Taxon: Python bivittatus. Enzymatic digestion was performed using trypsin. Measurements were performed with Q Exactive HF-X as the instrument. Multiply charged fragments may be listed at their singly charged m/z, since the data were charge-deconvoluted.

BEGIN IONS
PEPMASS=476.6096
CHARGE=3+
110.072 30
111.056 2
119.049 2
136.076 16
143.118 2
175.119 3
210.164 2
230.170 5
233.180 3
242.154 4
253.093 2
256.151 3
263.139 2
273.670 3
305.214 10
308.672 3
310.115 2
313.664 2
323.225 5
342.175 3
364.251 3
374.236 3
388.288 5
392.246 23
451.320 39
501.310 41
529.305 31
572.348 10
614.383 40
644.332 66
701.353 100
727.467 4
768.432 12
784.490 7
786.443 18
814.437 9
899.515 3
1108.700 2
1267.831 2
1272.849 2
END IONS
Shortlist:
  (tmtpro)-SHN(deam)GLYK(tmtpro) [near certain]
Modified residues: a TMTpro tag on the N-terminus, deamidation on N3 and a TMTpro tag on K7; Chemical formula: C52[13C]14H104N12[15N]4O18; Theoretical neutral mass: 1426.8066 Da; Matched intensity: 86%; Cleavages seen: 6 of 6; Protein match: ADP-ribose pyrophosphatase, mitochondrial (NUDT9, A0A9F2WL04); Protein positions: 141-147; Organism: Python bivittatus; Measured neutral mass: 1426.807 Da; Order taken from the database: none
What each peak is: {"701.353": "b4+", "644.332": "b3+", "501.310": "a2+", "614.383": "y2+", "451.320": "y1+", "529.305": "b2+", "110.072": "H immonium", "392.246": "b1+", "786.443": "a5+", "136.076": "Y immonium", "305.214": "tag ion", "814.437": "b5+", "784.490": "y4+", "727.467": "y3+", "899.515": "y5+", "256.151": "b2-H2O++", "342.175": "b4-H2O++", "310.115": "int(HN(deam)G)", "253.093": "int(HN(deam))", "313.664": "b3-H2O++"}